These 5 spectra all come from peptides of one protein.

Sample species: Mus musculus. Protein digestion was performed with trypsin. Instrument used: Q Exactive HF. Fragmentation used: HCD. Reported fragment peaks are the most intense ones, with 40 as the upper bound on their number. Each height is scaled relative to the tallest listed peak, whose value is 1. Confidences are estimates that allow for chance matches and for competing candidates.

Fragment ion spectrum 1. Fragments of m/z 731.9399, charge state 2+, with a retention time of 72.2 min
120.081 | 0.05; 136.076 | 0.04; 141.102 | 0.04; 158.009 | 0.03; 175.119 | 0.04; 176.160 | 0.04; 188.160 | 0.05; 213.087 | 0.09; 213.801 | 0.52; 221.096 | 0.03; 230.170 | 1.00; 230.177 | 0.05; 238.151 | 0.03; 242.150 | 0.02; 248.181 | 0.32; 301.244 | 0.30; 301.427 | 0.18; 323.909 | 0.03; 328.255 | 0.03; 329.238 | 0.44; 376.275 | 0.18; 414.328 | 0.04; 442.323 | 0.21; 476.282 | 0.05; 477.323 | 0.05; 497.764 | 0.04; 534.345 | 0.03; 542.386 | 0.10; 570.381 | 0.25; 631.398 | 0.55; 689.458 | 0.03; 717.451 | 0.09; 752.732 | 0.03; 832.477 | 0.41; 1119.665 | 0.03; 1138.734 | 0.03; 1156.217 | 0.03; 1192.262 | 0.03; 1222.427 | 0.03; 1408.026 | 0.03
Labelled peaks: 376.275 y1, 477.323 y2, 534.345 y3, 631.398 y4, 329.238 b1, 442.323 b2, 570.381 b3, 717.451 b4, 832.477 b5, 301.244 a1, 414.328 a2, 542.386 a3, 689.458 a4, 213.087 internal DP, 242.150 internal LQ, 120.081 imm(F), 230.170 tag ion
ID: (+229.16)-VLQFDPGTK(+229.16) [99%]

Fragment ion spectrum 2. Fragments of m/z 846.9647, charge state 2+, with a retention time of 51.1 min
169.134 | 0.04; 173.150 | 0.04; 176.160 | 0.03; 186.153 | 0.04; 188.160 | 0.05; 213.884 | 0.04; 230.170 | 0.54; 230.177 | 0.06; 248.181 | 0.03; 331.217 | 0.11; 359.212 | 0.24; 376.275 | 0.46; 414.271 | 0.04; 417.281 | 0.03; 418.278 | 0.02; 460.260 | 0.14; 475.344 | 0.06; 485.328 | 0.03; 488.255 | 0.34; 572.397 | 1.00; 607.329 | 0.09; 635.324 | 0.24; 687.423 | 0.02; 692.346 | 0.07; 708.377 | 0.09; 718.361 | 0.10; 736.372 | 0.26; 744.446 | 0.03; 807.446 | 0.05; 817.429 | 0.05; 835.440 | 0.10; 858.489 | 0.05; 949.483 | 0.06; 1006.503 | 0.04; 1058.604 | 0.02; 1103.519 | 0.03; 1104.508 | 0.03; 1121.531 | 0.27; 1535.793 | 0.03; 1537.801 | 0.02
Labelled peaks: 376.275 y1, 475.344 y2, 572.397 y3, 687.423 y4, 744.446 y5, 858.489 y6, 1058.604 y8, 359.212 b1, 488.255 b2, 635.324 b3, 736.372 b4, 835.440 b5, 949.483 b6, 1006.503 b7, 1121.531 b8, 718.361 b4-H2O, 817.429 b5-H2O, 1103.519 b8-H2O, 1104.508 b8-NH3, 331.217 a1, 460.260 a2, 607.329 a3, 708.377 a4, 807.446 a5, 230.170 tag ion
ID: (+229.16)-EEFTVNGDPVK(+229.16) [99%]

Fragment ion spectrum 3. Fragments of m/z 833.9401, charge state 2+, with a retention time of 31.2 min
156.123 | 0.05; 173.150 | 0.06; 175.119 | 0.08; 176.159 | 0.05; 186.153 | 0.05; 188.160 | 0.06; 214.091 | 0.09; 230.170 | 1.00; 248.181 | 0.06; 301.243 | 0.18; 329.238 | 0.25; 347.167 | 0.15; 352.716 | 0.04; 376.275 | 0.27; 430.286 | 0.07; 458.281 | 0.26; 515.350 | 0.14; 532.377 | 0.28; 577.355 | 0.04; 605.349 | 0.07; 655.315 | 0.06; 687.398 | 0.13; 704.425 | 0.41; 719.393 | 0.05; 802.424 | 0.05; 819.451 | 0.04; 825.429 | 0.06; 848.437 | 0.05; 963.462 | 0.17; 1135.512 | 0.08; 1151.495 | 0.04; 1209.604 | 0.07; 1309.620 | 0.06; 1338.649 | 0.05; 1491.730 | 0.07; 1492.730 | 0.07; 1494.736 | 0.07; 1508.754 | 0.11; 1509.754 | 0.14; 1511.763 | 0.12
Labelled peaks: 376.275 y1, 532.377 y2, 704.425 y4, 819.451 y5, 1209.604 y8, 1338.649 y9, 329.238 b1, 458.281 b2, 605.349 b3, 719.393 b4, 848.437 b5, 963.462 b6, 1135.512 b8, 515.350 y2-NH3, 687.398 y4-NH3, 802.424 y5-NH3, 301.243 a1, 430.286 a2, 577.355 a3, 825.429 precursor-NH3++, 230.170 tag ion
ID: (+229.16)-VEFNEDGDRK(+229.16) [90%]

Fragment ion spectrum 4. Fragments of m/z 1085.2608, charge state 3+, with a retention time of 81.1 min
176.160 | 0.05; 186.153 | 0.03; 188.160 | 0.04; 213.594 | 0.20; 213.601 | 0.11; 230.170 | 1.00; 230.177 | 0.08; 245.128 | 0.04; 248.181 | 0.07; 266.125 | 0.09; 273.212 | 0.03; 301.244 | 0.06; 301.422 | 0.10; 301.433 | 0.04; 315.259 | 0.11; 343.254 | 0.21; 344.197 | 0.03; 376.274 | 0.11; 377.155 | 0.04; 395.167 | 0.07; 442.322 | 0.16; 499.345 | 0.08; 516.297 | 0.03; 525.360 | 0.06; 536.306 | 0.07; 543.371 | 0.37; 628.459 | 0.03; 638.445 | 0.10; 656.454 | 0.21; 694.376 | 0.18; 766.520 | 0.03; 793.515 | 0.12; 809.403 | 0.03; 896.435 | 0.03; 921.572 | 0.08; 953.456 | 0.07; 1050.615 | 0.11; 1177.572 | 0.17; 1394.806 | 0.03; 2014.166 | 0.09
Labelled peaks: 376.274 y1, 536.306 y2, 694.376 y4, 809.403 y5, 896.435 y6, 343.254 b1, 442.322 b2, 543.371 b3, 656.454 b4, 793.515 b5, 921.572 b6, 1050.615 b7, 1177.572 y9-CH4SO, 525.360 b3-H2O, 638.445 b4-H2O, 315.259 a1, 628.459 a4, 245.128 internal PF, 266.125 internal HQ, 344.197 internal PFV, 377.155 internal HQE-H2O, 395.167 internal HQE, 230.170 tag ion
ID: (+229.16)-IVTIHQEPFVYVK(+229.16)PTM(+15.99)SDGTC(+57.02)K(+229.16) [99%]

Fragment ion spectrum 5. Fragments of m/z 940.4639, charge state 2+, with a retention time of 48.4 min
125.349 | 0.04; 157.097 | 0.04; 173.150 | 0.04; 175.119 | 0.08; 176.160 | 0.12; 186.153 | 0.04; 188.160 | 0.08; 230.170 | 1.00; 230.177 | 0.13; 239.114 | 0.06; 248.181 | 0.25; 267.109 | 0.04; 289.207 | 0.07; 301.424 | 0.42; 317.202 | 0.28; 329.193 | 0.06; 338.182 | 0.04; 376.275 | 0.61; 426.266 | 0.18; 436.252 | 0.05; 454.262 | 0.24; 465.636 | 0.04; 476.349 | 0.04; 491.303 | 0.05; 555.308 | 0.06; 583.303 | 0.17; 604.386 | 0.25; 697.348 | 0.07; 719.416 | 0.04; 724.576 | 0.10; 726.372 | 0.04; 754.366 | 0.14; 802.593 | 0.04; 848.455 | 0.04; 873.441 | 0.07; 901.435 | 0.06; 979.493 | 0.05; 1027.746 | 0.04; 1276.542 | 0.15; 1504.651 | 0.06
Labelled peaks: 376.275 y1, 491.303 y2, 604.386 y3, 719.416 y4, 848.455 y5, 979.493 y6, 317.202 b1, 454.262 b2, 583.303 b3, 697.348 b4, 754.366 b5, 901.435 b6, 1276.542 b9, 1504.651 b11, 436.252 b2-H2O, 289.207 a1, 426.266 a2, 555.308 a3, 726.372 a5, 873.441 a6, 239.114 internal HE-CO, 267.109 internal HE, 230.170 tag ion
ID: (+229.16)-SHENGFMEDLDK(+229.16) [99%]

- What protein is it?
  Glutamate receptor ionotropic, NMDA 1 (Grin1, P35438).

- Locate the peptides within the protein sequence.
  VLQFDPGTK (194-202), VEFNEDGDRK (338-347), IVTIHQEPFVYVKPTMSDGTCK (400-421), EEFTVNGDPVK (422-432), SHENGFMEDLDK (779-790).

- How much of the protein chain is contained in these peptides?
  Together they cover 64 out of 938 residues (7%).